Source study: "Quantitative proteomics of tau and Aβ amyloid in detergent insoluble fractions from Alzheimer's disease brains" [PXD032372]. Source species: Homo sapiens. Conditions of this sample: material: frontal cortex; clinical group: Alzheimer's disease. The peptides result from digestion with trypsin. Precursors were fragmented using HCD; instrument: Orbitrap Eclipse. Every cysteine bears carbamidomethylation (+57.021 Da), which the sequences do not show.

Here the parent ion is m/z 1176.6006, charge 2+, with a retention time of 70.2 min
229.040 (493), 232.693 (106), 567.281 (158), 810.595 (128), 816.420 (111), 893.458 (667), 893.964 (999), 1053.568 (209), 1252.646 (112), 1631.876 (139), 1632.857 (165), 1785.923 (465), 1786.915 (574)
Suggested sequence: TPDGPVPGPGPQGAAPEPLGASVQR
Certainty: 60%
Neutral mass: 2351.187 Da
Marked peaks:
1053.568 → y10
1252.646 → y13
1631.876 → y17
816.420 → y17^2
1785.923 → y19
893.458 → y19^2
567.281 → b6
893.964 → y19^2 iso1
1786.915 → y19 iso1